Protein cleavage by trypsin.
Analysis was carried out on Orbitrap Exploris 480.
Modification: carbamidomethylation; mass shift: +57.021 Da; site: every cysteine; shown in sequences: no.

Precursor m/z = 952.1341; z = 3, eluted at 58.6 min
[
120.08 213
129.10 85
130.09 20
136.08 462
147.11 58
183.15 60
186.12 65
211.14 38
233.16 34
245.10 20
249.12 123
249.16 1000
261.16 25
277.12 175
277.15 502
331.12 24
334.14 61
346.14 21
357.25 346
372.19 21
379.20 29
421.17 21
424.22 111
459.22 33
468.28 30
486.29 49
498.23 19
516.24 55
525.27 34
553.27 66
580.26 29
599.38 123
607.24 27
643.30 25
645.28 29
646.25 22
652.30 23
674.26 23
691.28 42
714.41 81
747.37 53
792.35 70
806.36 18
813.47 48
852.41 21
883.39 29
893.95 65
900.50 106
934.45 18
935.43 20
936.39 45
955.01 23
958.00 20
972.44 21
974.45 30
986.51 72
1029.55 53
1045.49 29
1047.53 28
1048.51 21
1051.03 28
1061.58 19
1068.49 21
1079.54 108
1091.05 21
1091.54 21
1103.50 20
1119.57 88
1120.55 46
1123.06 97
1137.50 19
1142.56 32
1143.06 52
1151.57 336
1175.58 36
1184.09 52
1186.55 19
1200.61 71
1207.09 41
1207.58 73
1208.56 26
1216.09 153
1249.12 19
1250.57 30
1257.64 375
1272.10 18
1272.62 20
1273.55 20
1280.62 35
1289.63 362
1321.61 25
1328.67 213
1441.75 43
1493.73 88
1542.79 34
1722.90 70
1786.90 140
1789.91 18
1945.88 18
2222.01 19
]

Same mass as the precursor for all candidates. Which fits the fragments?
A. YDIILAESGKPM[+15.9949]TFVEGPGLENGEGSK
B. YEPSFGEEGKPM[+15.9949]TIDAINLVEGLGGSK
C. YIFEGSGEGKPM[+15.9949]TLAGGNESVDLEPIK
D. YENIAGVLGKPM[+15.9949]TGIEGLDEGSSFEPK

C, that is, YIFEGSGEGKPM[+15.9949]TLAGGNESVDLEPIK. Matched fragment ions of the b and y series: 4 for A, 1 for B, 27 for C and 3 for D.

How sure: 99%
Marked peaks: 147.11 y1, 357.25 y3, 486.29 y4, 599.38 y5, 714.41 y6, 813.47 y7, 900.50 y8, 1029.55 y9, 1200.61 y11, 1257.64 y12, 1328.67 y13, 1441.75 y14, 1542.79 y15, 1786.90 y17, 893.95 y17²⁺, 958.00 y18²⁺, 986.51 y19²⁺, 1051.03 y20²⁺, 1079.54 y21²⁺, 1123.06 y22²⁺, 1151.57 y23²⁺, 1216.09 y24²⁺, 1289.63 y25²⁺, 277.15 b2, 424.22 b3, 553.27 b4, 883.39 b8, 129.10 y1-H2O, 130.09 y1-NH3, 468.28 y4-H2O, 1722.90 y17-CH4SO, 1047.53 y21-CH4SO²⁺, 1091.05 y22-CH4SO²⁺, 1119.57 y23-CH4SO²⁺, 1142.56 y23-H2O²⁺, 1143.06 y23-NH3²⁺, 1184.09 y24-CH4SO²⁺, 1207.09 y24-H2O²⁺, 1207.58 y24-NH3²⁺, 1280.62 y25-H2O²⁺, 249.16 a2, 525.27 a4, 183.15 int(PI-CO), 186.12 int(GK), 211.14 int(PI), 233.16 int(IF-CO), 245.10 int(PM[+15.9949]), 249.12 int(FE-CO), 261.16 int(IF), 277.12 int(FE), 331.12 int(NES), 334.14 int(FEG), 346.14 int(PM[+15.9949]T), 372.19 int(GEGK), 421.17 int(FEGS), 459.22 int(PM[+15.9949]TL), 120.08 Imm-F, 136.08 Imm-Y